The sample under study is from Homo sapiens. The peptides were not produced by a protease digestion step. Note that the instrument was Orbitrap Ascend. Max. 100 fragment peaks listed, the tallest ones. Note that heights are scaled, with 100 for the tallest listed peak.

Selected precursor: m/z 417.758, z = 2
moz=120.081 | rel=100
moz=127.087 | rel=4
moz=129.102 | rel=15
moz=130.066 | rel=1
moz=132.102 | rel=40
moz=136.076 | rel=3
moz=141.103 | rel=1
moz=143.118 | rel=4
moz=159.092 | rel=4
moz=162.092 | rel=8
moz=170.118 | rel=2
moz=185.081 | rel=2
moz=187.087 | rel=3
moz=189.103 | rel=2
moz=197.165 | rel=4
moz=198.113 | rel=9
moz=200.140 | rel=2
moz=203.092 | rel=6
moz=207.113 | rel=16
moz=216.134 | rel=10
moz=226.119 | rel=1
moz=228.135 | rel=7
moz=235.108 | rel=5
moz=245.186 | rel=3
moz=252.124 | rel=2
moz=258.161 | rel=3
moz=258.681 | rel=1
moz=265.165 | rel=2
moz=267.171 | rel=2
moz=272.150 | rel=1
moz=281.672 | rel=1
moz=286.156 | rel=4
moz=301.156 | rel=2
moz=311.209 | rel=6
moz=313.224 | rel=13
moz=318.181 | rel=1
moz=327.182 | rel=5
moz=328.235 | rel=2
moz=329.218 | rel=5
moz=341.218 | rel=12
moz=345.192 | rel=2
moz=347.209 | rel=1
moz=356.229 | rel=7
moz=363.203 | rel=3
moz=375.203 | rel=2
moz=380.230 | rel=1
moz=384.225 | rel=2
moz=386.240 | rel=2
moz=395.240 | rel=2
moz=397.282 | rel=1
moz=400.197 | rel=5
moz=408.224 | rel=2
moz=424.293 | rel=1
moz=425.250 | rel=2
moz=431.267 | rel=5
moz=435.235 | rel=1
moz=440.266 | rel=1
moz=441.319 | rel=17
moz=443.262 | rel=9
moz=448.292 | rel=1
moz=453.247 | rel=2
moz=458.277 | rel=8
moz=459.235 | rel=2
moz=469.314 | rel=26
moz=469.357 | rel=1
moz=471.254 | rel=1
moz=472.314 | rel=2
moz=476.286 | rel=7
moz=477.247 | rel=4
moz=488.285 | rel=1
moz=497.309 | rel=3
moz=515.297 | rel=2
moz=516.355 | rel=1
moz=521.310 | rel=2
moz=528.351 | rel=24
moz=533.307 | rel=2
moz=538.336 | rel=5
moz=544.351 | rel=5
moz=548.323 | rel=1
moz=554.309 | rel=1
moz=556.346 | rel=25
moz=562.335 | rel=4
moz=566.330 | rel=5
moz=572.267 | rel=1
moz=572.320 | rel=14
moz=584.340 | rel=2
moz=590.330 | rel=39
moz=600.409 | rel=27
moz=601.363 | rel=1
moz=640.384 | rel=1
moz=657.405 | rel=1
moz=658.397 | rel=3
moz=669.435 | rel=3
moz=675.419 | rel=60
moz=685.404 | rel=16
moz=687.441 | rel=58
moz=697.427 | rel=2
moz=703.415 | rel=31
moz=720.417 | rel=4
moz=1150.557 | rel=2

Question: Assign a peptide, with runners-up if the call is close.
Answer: FSKIGGIL
Reliability: 99%
Close rivals: nothing close

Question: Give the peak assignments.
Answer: imm(F) at 120.081, y1+ at 132.102, a2+ at 207.113, int(SK) at 216.134, int(IGG) at 228.135, b2+ at 235.108, y2+ at 245.186, int(SKI-H2O) at 311.209, int(SKI) at 329.218, y4-H2O+ at 341.218, b3-H2O+ at 345.192, int(KIGG) at 356.229, b3+ at 363.203, int(SKIG) at 386.240, a4+ at 448.292, b4-H2O+ at 458.277, y5+ at 472.314, b4+ at 476.286, b5-H2O+ at 515.297, b5+ at 533.307, a6+ at 562.335, b6-H2O+ at 572.320, b6+ at 590.330, y6+ at 600.409, y7-H2O+ at 669.435, a7+ at 675.419, b7-H2O+ at 685.404, y7+ at 687.441, b7+ at 703.415

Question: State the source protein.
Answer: Ras GTPase-activating-like protein IQGAP1 (IQGAP1, P46940), residues 199 to 206 (other genes whose proteins hold it: 2).